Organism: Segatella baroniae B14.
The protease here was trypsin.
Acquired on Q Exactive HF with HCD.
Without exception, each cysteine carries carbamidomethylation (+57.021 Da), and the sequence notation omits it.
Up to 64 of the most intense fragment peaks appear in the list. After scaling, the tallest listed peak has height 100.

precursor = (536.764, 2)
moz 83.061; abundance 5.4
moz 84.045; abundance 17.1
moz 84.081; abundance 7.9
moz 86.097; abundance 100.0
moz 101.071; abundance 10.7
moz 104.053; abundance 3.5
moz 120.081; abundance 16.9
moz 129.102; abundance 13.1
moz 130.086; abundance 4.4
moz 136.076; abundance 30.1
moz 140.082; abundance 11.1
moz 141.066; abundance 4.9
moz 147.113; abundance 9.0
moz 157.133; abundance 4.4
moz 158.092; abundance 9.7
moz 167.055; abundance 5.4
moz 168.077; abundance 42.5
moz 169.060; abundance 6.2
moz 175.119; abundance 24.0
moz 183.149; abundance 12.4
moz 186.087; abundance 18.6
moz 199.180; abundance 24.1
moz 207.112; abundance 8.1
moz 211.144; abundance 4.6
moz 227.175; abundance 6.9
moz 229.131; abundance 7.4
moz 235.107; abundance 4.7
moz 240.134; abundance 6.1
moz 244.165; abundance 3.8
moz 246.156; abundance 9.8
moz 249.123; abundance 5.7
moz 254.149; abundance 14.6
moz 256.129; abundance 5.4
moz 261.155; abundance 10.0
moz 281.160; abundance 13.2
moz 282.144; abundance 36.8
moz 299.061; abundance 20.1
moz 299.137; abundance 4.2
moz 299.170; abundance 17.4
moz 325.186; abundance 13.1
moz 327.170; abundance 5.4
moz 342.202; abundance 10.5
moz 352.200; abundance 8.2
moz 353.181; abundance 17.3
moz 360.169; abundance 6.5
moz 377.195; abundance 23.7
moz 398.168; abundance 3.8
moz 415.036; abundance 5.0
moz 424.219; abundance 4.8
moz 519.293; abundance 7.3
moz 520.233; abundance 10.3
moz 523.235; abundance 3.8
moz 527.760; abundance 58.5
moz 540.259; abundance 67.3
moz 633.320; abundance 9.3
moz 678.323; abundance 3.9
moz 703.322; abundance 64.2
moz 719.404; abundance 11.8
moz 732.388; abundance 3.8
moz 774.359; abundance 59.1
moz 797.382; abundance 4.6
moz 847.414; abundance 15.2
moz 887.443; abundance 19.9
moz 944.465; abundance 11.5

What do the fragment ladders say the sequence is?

From precursor m/z 536.764 and charge 2+, the neutral mass comes to 1071.513 Da.

y series, C-terminal end first, starting from the mass of water plus a proton (19.018):
y1 175.119: +156.101 = R
y2 246.156: +71.037 = A
y3 377.195: +131.039 = M
y4 540.259: +163.064 = Y
y5 703.322: +163.063 = Y
y6 774.359: +71.037 = A
y7 887.443: +113.084 = L/I
y8 944.465: +57.022 = G
Subtract the last y ion from the whole peptide (MH+): 128.06 = Q

b ladder from the N-terminus, baseline proton = 1.007:
b2 186.087: +185.080 = a gap that could be A + N, or G + Q
b3 299.170: +113.083 = L/I

The peptide in the match is QGLAYYMAR, at 1071.517 Da by calculation. The ladders do not distinguish L from I.

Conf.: near certain
Interpreted peaks:
84.045 immonium Q-NH3
86.097 immonium L/I
101.071 a1
104.053 immonium M
136.076 immonium Y
158.092 a2
168.077 b2-H2O
169.060 b2-NH3
175.119 y1
186.087 b2
207.112 internal-AY-CO
229.131 y2-NH3
235.107 internal-AY
246.156 y2
281.160 b3-H2O
282.144 b3-NH3
299.170 b3
352.200 b4-H2O
353.181 b4-NH3
360.169 y3-NH3
377.195 y3
398.168 internal-AYY
523.235 y4-NH3
527.760 precursor-H2O²⁺
540.259 y4
678.323 b6-H2O
703.322 y5
774.359 y6
887.443 y7
944.465 y8
Probably mixed in: IIDVLGSDNK (2+, m/z 537.29): y1 147.113, b2 227.175, y2 261.155, b3 342.202, y5 520.233, y6 633.320, y7 732.388, y8 847.414